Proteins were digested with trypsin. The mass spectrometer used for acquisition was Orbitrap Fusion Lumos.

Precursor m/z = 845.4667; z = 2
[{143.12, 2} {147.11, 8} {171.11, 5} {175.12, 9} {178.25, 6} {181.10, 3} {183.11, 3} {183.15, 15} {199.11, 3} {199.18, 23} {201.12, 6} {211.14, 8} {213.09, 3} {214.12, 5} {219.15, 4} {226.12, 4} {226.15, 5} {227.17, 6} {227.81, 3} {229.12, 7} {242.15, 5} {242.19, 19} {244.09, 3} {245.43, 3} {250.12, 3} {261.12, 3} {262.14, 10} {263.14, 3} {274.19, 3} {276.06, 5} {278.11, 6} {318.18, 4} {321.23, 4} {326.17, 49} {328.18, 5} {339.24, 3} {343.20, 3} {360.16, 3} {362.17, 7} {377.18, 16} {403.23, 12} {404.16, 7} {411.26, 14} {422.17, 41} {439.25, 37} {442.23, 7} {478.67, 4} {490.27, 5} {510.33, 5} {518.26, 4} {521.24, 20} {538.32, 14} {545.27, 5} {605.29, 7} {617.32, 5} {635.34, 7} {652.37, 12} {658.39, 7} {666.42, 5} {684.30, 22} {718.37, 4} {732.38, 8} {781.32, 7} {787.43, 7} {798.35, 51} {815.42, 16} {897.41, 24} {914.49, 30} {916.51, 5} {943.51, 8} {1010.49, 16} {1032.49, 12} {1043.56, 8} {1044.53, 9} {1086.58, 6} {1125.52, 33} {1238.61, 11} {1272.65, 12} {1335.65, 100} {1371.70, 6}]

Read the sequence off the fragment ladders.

The precursor has m/z 845.4667 and charge 2+, which gives a neutral mass of 1688.919 Da.

The y ions, taken from the C-terminus, build up from water plus a proton (19.018):
y1 147.11: +128.09 = K
y2 262.14: +115.03 = D
y3 422.17: +160.03 = C(+57.02)
y4 521.24: +99.07 = V
y5 684.30: +163.06 = Y
y6 798.35: +114.05 = N
y7 897.41: +99.06 = V
y8 1010.49: +113.08 = L/I
y9 1125.52: +115.03 = D
y10 1238.61: +113.09 = L/I
y11 1335.65: +97.04 = P
Step from the final y ion to the whole peptide (MH+): 354.28 = a gap, not read here

These singly charged ions give only part of the sequence: [354.28]PLDLVNYVC(cam)DK. Any L could be I.

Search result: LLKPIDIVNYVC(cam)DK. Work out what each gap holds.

354.28 Da is LLK, whose residues add up to 354.263.
Its calculated mass is 1688.917 Da, and the precursor gives 1688.919.

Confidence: 0.99
Assignments: 147.11 is y1, 183.15 is int. PI-CO, 199.18 is a2, 201.12 is int. ID-CO, 211.14 is int. PI, 214.12 is int. VN, 226.15 is int. KP, 227.17 is b2, 229.12 is int. ID, 242.19 is int. LK, 250.12 is int. NY-CO, 262.14 is y2, 263.14 is int. YV, 276.06 is int. C(cam)D, 278.11 is int. NY, 326.17 is int. PID, 328.18 is int. DIV, 377.18 is int. VNY, 404.16 is y3-H2O, 422.17 is y3, 439.25 is int. PIDI, 442.23 is int. DIVN, 490.27 is int. IVNY, 521.24 is y4, 538.32 is int. PIDIV, 652.37 is int. PIDIVN, 684.30 is y5, 732.38 is y12²⁺, 781.32 is y6-NH3, 798.35 is y6, 897.41 is y7, 1010.49 is y8, 1125.52 is y9, 1238.61 is y10, 1335.65 is y11